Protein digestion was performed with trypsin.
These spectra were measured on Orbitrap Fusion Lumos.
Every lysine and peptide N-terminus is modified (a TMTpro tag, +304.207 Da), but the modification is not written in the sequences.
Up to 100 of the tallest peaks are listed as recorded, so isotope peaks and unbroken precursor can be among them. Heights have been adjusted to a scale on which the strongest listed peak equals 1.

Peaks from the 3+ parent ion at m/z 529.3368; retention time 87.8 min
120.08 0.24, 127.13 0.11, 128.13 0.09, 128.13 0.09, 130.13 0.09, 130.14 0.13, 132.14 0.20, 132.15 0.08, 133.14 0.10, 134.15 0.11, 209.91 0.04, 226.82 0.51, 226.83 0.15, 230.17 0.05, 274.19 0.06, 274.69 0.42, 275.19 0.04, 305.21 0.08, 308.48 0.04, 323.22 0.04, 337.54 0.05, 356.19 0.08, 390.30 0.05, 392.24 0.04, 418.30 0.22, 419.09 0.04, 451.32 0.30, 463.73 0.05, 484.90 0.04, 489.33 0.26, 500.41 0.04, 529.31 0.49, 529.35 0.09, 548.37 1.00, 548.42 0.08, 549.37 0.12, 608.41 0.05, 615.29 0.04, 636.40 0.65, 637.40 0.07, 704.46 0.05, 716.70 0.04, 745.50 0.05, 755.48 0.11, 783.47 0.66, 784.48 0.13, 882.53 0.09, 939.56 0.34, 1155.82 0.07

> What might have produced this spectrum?
IAFFVGVPK (prob. 0.99)

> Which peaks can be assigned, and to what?
y(1) = 451.32, y(2) = 548.37, y(2)^2 = 274.69, y(4) = 704.46, b(1) = 418.30, b(2) = 489.33, b(3) = 636.40, b(4) = 783.47, b(5) = 882.53, b(6) = 939.56, a(1) = 390.30, a(3) = 608.41, a(4) = 755.48, imm(F) = 120.08, whole tag = 305.21, tag reporter = 127.13, tag reporter = 128.13, tag reporter = 128.13, tag reporter = 130.13, tag reporter = 130.14, tag reporter = 132.14, tag reporter = 132.15, tag reporter = 133.14, tag reporter = 134.15, y(2)^2+i = 275.19, y(2)+i = 549.37, b(3)+i = 637.40, b(4)+i = 784.48

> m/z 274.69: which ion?
What appears at m/z 274.69 is y(2)^2, namely the last 2 residues (PK), charge 2+.

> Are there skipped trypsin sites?
No site was missed.

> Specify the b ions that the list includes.
b1, b2, b3, b4, b5 and b6.

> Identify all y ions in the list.
y1, y2 and y4.